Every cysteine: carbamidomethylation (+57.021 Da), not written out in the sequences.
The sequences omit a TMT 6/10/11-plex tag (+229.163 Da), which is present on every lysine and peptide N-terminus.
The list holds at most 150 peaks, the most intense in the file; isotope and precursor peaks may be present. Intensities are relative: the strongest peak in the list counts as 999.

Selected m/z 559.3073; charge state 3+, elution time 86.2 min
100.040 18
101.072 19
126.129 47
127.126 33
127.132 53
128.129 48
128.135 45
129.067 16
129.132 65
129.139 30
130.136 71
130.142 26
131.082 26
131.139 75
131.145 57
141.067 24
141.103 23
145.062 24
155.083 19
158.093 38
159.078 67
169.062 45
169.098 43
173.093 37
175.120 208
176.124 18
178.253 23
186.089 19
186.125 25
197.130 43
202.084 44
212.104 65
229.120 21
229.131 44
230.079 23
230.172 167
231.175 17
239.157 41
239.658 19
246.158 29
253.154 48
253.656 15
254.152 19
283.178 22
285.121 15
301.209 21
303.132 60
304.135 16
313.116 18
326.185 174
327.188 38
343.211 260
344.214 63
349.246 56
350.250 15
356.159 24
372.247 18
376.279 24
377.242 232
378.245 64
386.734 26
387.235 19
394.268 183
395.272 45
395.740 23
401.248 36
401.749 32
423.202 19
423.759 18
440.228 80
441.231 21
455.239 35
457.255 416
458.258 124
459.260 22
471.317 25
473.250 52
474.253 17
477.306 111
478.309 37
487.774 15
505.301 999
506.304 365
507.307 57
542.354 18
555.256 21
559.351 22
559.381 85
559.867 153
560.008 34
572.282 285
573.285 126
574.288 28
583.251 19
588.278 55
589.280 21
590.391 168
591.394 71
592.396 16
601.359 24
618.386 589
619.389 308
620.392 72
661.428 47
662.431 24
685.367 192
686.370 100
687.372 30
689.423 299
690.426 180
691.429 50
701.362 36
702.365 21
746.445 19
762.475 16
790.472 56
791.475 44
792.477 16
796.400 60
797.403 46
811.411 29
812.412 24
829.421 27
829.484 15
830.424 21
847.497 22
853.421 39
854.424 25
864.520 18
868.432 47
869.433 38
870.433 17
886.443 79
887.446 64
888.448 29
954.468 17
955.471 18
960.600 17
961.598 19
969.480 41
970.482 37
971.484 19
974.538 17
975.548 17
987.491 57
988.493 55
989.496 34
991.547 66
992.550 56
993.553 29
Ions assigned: none
Peptide call: unidentified

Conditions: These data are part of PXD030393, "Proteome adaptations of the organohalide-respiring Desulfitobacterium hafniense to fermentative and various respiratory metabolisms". The biological material was derived from Desulfitobacterium hafniense DCB-2. Sample details: strain: DCB-2; material: cells; extract: OFF-Gel peptide fraction; fraction: 07. Cleavage enzyme: trypsin. Mass spectrometer: Orbitrap Fusion Lumos. Fragmentation method: HCD.